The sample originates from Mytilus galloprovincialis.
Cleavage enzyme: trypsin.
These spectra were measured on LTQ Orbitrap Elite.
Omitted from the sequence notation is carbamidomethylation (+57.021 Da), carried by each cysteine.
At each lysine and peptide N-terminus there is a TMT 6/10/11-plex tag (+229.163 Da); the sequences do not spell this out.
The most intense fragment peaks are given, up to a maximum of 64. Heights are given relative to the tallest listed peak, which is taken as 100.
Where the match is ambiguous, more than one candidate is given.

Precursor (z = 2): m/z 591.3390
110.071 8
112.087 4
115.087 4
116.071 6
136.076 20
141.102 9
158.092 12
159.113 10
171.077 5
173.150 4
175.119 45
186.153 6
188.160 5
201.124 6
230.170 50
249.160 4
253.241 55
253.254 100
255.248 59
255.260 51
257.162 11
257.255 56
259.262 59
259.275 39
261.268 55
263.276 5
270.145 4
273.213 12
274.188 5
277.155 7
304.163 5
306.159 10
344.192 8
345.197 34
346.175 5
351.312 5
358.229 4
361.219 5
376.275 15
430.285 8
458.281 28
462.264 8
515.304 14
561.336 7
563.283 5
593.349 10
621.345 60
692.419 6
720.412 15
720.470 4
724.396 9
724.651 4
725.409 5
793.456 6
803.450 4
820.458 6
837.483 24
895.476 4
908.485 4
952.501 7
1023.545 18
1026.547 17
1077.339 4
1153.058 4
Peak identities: 175.119 is y1 +R, 274.188 is y2 +V, 361.219 is y3 +S, 462.264 is y4 +T, 561.336 is y5 +V, 724.396 is y6 +Y, 837.483 is y7 +L, 345.197 is b1 +D, 458.281 is b2 +L, 621.345 is b3 +Y, 720.412 is b4 +V, 908.485 is b6 +TS, 158.092 is y1-NH3, 257.162 is y2-NH3, 344.192 is y3-NH3, 820.458 is y7-NH3, 803.450 is b5-H2O, 430.285 is a2, 593.349 is a3, 692.419 is a4, 112.087 is imm R-NH3, 136.076 is imm Y, 230.170 is tag ion
Proposed peptides:
  DLYVTSVR | 0.99
Elemental formula: C50[13C]4H89N12[15N]O16
Calculated monoisotopic mass: 1180.6655 Da
Error: -1.7 ppm
Explained intensity: 35%
Backbone bonds with an ion: 7 of 7
From protein: Intraflagellar transport protein 80 (MGAL_10B001823, A0A8B6H8D9)
Position in protein: 549-556
Measured neutral mass: 1180.663 Da
Order taken from the database: none